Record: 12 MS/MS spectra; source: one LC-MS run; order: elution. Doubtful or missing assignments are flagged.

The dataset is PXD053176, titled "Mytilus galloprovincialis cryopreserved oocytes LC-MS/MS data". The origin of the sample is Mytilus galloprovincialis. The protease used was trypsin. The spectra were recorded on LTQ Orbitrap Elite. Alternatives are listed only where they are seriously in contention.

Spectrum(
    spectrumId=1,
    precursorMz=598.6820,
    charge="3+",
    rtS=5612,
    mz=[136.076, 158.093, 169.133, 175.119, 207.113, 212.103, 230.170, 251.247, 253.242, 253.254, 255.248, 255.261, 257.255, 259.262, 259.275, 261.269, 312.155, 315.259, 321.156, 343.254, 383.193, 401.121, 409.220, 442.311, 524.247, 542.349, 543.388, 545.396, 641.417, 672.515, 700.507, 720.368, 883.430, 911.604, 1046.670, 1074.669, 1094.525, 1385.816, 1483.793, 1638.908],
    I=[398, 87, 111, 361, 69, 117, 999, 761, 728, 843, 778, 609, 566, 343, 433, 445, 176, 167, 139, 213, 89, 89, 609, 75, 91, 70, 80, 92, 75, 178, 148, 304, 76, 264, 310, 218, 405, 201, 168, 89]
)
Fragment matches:
mz,ion
136.076,Imm-Y
158.093,y1-NH3
175.119,y1
230.170,whole tag
312.155,int(PVD)
315.259,a1
321.156,y2-NH3
343.254,b1
383.193,int(PVDA)
409.220,y3
524.247,y4
672.515,a2
700.507,b2
720.368,y6
883.430,y7
911.604,b4
1046.670,a5
1074.669,b5
1094.525,y9
1385.816,b8
Candidate sequences: {"(+229.16)-LK(+229.16)PNYPVDAYR": "99%"}
Precursor mass error: +0.0 ppm | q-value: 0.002 | Cleavage: one end was not made by the enzyme

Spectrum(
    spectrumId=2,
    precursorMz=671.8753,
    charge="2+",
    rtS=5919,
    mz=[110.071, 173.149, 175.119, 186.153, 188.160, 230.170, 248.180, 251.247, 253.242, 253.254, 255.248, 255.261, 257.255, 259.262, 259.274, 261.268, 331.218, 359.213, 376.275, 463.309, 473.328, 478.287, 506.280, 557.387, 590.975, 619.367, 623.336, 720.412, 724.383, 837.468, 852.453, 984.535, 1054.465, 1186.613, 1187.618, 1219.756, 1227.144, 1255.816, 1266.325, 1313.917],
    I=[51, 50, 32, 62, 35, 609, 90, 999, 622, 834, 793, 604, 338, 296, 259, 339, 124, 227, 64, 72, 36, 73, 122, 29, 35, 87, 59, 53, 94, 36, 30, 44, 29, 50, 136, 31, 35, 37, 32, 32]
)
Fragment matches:
mz,ion
230.170,whole tag
331.218,a1
359.213,b1
376.275,y1
463.309,y2
478.287,a2
506.280,b2
619.367,b3
623.336,y3
720.412,b4
724.383,y4
837.468,y5
984.535,y6
Candidate sequences: {"(+229.16)-Q(+0.98)FLTC(+57.02)SK(+229.16)": "90%"}
Precursor mass error: -0.6 ppm | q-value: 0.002

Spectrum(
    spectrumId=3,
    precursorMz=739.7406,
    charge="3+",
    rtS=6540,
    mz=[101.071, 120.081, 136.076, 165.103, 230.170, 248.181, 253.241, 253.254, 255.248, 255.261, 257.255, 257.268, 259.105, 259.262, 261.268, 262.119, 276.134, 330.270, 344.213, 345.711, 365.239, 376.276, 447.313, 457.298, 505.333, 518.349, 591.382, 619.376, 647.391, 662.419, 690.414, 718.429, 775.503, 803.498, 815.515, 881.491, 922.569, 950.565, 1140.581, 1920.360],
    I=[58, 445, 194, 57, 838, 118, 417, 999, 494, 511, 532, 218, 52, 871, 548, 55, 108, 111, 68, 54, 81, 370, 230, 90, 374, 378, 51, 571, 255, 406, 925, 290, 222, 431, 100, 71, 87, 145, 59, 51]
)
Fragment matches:
mz,ion
101.071,Imm-Q
120.081,Imm-F
136.076,Imm-Y
230.170,whole tag
259.105,int(SGN)
262.119,int(FN)
276.134,int(FQ)
330.270,a1
345.711,b4²⁺
376.276,y1
447.313,y2
505.333,b2
518.349,y3
591.382,a3
619.376,b3
647.391,y4
662.419,a4
690.414,b4
718.429,y5
775.503,a5
803.498,b5
881.491,y6
922.569,a6
950.565,b6
Candidate sequences: {"K(+229.16)FNALFQSGNYAEAAK(+229.16)": "99%"}
Precursor mass error: +0.2 ppm | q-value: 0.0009

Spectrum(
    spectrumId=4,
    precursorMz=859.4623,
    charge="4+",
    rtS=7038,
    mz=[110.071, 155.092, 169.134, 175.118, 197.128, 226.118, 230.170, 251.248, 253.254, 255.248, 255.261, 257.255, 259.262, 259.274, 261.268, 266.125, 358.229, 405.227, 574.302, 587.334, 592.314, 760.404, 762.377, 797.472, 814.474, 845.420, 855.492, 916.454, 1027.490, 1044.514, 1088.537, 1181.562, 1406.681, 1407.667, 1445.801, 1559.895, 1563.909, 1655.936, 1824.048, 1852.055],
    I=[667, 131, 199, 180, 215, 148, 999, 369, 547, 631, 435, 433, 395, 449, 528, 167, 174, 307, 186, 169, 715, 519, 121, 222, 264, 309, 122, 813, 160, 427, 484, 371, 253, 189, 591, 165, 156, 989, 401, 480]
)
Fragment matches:
mz,ion
110.071,Imm-H
175.118,y1
230.170,whole tag
405.227,y3
574.302,b4-H2O
587.334,int(GGDK(+229.16))
592.314,b4
760.404,b6
762.377,y6
845.420,y7-CH4SO
916.454,y8-CH4SO
1044.514,y9-CH4SO
1088.537,b10
1406.681,y12-CH4SO
1445.801,b11
1655.936,b13
1852.055,b15
Candidate sequences: {"(+229.16)-SSSTPAVGGDK(+229.16)PLPVLPQHQAM(+15.99)IEDMVR": "90%"}
Precursor mass error: +2.8 ppm | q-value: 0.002 | Cleavage: one end was not made by the enzyme

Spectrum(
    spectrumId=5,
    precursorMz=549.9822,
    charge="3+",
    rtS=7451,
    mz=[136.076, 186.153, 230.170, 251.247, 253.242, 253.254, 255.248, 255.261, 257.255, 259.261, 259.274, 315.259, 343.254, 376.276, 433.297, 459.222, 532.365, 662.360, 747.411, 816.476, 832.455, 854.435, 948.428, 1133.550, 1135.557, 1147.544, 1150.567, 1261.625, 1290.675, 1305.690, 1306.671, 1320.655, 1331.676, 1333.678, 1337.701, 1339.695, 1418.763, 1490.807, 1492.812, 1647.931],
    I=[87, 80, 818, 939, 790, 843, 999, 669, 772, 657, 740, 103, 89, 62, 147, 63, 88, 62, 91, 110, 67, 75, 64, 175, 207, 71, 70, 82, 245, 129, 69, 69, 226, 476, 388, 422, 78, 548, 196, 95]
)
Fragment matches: none
Candidate sequences: unassigned

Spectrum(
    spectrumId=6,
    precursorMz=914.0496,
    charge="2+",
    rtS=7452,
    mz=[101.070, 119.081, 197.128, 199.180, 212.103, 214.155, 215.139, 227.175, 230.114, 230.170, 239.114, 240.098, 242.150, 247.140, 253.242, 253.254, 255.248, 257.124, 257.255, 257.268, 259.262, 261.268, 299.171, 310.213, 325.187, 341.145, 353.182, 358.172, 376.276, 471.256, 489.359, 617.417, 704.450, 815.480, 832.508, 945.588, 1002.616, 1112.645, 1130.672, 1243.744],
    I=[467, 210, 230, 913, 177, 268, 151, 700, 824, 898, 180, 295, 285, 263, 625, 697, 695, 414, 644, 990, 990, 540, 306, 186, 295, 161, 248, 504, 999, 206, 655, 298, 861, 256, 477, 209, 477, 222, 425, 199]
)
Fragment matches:
mz,ion
101.070,Imm-Q
199.180,a2
227.175,b2
230.170,whole tag
299.171,int(IQG)
310.213,b3-H2O
358.172,int(TQQ)
376.276,y1
471.256,int(LTQQ)
489.359,y2
617.417,y3
704.450,y4
815.480,y5-NH3
832.508,y5
945.588,y6
1002.616,y7
1130.672,y8
Candidate sequences: {"LLTQQIQGLQSQLK(+229.16)": "99%"}
Precursor mass error: +1.0 ppm | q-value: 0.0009

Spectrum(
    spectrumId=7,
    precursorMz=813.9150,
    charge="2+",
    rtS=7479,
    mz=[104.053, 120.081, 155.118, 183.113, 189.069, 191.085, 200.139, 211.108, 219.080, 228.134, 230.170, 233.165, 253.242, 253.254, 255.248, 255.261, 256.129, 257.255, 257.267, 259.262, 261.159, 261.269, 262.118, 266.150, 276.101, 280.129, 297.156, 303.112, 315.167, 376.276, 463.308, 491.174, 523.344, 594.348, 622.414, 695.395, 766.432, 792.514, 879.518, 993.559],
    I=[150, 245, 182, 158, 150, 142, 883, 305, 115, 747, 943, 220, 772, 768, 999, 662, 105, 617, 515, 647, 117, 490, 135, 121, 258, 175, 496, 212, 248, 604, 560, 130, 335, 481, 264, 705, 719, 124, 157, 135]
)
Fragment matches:
mz,ion
104.053,Imm-M
200.139,a2
211.108,b2-NH3
228.134,b2
230.170,whole tag
276.101,int(SMG)
297.156,b3-H2O
303.112,int(GMN)
315.167,b3
376.276,y1
463.308,y2
594.348,y3
695.395,y4
766.432,y5
879.518,y6
993.559,y7
Candidate sequences: {"NLSMGMNLATMSK(+229.16)": "99%"}
Precursor mass error: +0.8 ppm | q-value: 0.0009

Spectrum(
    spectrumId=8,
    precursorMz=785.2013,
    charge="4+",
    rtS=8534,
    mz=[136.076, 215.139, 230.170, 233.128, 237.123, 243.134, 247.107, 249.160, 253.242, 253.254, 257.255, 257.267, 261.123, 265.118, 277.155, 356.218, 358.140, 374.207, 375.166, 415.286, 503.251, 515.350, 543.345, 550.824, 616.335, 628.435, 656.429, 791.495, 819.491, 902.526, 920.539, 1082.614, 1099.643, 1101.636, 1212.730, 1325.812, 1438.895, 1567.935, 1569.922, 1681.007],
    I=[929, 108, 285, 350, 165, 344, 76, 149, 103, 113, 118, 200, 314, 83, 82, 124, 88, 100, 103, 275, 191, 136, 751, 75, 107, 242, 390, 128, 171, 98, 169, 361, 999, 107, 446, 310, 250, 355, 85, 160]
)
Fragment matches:
mz,ion
136.076,Imm-Y
215.139,int(IE-CO)
230.170,whole tag
233.128,int(PY-CO)
237.123,int(YT-CO)
243.134,int(IE)
247.107,int(YT-H2O)
249.160,int(LY-CO)
261.123,int(PY)
265.118,int(YT)
277.155,int(LY)
356.218,int(IEI)
374.207,int(PYI)
375.166,int(YNP)
415.286,b2
503.251,int(PYIE)
515.350,a3
543.345,b3
616.335,int(PYIEI)
628.435,a4
656.429,b4
791.495,a5
819.491,b5
902.526,b6-H2O
920.539,b6
1082.614,y7-NH3
1099.643,y7
1212.730,y8
1325.812,y9
1438.895,y10
1567.935,y11
1681.007,y12
Candidate sequences: {"K(+229.16)GQLYTYNPYIEIIIPNK(+229.16)ENIR": "95%"}
Precursor mass error: +2.2 ppm | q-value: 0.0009

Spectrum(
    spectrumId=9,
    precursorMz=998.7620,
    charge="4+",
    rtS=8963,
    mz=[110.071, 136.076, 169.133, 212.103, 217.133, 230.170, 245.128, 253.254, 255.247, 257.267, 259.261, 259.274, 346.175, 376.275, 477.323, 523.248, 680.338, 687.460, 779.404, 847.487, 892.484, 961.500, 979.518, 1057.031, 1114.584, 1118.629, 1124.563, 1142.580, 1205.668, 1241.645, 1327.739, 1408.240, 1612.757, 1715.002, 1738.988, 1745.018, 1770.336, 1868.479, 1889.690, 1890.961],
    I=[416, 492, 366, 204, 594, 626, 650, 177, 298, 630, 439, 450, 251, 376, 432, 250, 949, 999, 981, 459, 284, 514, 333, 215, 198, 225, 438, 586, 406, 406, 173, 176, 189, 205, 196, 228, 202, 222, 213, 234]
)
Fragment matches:
mz,ion
110.071,Imm-H
136.076,Imm-Y
212.103,int(PN)
217.133,int(PF-CO)
230.170,whole tag
245.128,int(PF)
346.175,int(PFT)
376.275,y1
477.323,y2
523.248,int(PPNVD)
680.338,b7
687.460,y4
779.404,b8
847.487,y5
892.484,b9
961.500,b10-H2O
979.518,b10
1057.031,y17²⁺
1114.584,a11
1118.629,y8
1124.563,b11-H2O
1142.580,b11
1205.668,y9
1241.645,b12
Candidate sequences: {"VTADVHGVISYVPVPFTPPNVDGC(+57.02)QHSGLTC(+57.02)PLTK(+229.16)": "90%"}
Precursor mass error: +0.4 ppm | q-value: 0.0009

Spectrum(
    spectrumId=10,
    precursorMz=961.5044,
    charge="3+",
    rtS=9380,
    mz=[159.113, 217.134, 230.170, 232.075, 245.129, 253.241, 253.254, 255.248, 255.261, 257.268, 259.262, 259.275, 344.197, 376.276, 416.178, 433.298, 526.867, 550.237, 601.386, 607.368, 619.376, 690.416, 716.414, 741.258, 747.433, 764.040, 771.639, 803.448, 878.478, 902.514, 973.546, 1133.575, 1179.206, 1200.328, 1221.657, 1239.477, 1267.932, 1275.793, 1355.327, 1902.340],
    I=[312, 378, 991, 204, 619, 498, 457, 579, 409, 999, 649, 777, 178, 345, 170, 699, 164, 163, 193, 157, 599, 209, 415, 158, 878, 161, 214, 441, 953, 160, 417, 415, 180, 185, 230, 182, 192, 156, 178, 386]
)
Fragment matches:
mz,ion
230.170,whole tag
344.197,int(PFV)
376.276,y1
416.178,int(SVND)
433.298,y2
601.386,b4
619.376,y3
690.416,y4
716.414,b5
747.433,y5
803.448,b6
878.478,y6
902.514,b7
973.546,b8
1133.575,b9
1221.657,y9
Candidate sequences: {"SK(+229.16)GVDSVAC(+57.02)ISVNDPFVMGAWGK(+229.16)": "99%"}
Precursor mass error: +1.4 ppm | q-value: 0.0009

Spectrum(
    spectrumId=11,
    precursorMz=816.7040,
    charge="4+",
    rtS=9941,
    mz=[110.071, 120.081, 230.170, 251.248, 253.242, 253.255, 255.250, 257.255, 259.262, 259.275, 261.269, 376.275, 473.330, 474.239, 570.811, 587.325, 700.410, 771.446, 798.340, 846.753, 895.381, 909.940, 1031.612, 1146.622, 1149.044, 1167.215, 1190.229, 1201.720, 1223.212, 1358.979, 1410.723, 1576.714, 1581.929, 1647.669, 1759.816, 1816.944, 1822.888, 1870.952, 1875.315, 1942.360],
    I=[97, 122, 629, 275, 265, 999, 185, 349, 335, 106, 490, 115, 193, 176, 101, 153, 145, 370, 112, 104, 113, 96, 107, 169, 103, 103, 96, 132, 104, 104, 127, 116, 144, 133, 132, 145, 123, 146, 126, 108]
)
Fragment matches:
mz,ion
120.081,Imm-F
230.170,whole tag
376.275,y1
473.330,y2
474.239,b2
587.325,b3
700.410,b4
771.446,b5
1031.612,b7
1146.622,b8
1201.720,y9
Candidate sequences: {"(+229.16)-DELIAFLDK(+229.16)PMESN(+0.98)GIGPTFRPK(+229.16)": "90%"}
Precursor mass error: -0.3 ppm

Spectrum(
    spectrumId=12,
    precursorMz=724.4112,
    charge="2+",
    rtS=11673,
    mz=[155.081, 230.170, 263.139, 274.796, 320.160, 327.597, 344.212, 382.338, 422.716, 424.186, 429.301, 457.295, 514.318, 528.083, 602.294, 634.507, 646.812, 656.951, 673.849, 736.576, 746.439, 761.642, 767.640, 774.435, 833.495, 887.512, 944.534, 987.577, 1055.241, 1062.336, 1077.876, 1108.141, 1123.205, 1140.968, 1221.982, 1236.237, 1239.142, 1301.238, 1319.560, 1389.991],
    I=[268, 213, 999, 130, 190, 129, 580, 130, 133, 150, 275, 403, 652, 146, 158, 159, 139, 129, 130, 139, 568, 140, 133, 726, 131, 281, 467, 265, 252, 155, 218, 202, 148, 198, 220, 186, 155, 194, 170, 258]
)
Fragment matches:
mz,ion
155.081,int(GP)
230.170,whole tag
263.139,y2
320.160,y3
344.212,b1
429.301,a2
457.295,b2
514.318,b3
746.439,a5
774.435,b5
887.512,b6
944.534,b7
Candidate sequences: {"(+229.16)-NIGPYLGALGPF": "90%", "(+229.16)-NLGPYLGAIGPF": "10%"}
Precursor mass error: +0.3 ppm | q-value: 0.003 | Cleavage: one end was not made by the enzyme